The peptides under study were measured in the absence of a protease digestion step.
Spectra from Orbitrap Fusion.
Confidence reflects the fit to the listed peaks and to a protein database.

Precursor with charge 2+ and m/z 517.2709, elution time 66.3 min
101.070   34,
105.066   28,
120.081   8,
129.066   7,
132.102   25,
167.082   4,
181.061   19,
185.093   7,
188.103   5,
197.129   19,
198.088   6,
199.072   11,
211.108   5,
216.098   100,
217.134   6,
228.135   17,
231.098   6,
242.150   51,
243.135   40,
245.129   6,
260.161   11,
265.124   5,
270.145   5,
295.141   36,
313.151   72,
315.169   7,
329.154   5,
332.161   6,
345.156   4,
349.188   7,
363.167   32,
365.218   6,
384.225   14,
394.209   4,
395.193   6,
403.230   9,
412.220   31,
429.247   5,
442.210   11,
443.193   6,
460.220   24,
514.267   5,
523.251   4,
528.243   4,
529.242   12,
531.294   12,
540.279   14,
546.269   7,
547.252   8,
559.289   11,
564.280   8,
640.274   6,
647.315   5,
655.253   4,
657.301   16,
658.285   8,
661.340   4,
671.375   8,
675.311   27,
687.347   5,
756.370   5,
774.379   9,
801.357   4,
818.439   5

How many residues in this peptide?
The peptide is 9 residues long.

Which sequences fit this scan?
SQFPSQVQL
Confidence: almost certain

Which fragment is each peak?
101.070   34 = immonium Q,
105.066   28 = unknown,
120.081   8 = immonium F,
129.066   7 = unknown,
132.102   25 = y1,
167.082   4 = PS-18 internal,
181.061   19 = unknown,
185.093   7 = PS internal,
188.103   5 = a2,
197.129   19 = unknown,
198.088   6 = b2-18,
199.072   11 = b2-17,
211.108   5 = unknown,
216.098   100 = b2,
217.134   6 = FP-28 internal,
228.135   17 = QV internal,
231.098   6 = unknown,
242.150   51 = y2-18,
243.135   40 = y2-17,
245.129   6 = FP internal,
260.161   11 = y2,
265.124   5 = unknown,
270.145   5 = unknown,
295.141   36 = PSQ-18 internal,
313.151   72 = PSQ internal,
315.169   7 = SQV internal,
329.154   5 = unknown,
332.161   6 = FPS internal,
345.156   4 = b3-18,
349.188   7 = unknown,
363.167   32 = b3,
365.218   6 = unknown,
384.225   14 = unknown,
394.209   4 = unknown,
395.193   6 = unknown,
403.230   9 = unknown,
412.220   31 = PSQV internal,
429.247   5 = unknown,
442.210   11 = b4-18,
443.193   6 = b4-17,
460.220   24 = b4,
514.267   5 = unknown,
523.251   4 = unknown,
528.243   4 = unknown,
529.242   12 = b5-18,
531.294   12 = unknown,
540.279   14 = PSQVQ internal,
546.269   7 = unknown,
547.252   8 = b5,
559.289   11 = unknown,
564.280   8 = unknown,
640.274   6 = unknown,
647.315   5 = a6,
655.253   4 = unknown,
657.301   16 = b6-18,
658.285   8 = b6-17,
661.340   4 = unknown,
671.375   8 = y6,
675.311   27 = b6,
687.347   5 = unknown,
756.370   5 = b7-18,
774.379   9 = b7,
801.357   4 = unknown,
818.439   5 = y7